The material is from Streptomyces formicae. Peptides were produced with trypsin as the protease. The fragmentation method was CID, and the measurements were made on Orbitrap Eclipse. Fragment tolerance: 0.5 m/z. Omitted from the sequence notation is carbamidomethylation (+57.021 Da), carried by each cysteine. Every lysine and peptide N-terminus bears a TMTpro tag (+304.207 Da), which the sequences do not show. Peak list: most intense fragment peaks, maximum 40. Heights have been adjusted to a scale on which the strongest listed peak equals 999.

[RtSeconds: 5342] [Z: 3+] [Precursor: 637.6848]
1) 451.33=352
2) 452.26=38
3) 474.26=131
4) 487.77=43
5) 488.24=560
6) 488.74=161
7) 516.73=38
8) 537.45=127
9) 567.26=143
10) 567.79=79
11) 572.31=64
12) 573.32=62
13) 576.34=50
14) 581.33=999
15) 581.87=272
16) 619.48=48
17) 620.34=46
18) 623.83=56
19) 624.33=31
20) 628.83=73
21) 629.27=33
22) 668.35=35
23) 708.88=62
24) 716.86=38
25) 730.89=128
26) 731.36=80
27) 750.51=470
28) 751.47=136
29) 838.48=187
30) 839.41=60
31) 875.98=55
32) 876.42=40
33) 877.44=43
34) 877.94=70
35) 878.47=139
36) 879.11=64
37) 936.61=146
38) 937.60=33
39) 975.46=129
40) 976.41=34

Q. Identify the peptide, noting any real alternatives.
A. AAEFDHWLWK - very high, 99%

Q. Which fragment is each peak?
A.
451.33 y1
452.26 y1 M+1
488.24 b6(2+)
537.45 y5(2+)
576.34 b3
581.33 b7(2+)
668.35 y7(2+)
730.89 b9(2+)
750.51 y3
751.47 y3 M+1
838.48 b5
839.41 b5 M+1
936.61 y4
937.60 y4 M+1
975.46 b6
976.41 b6 M+1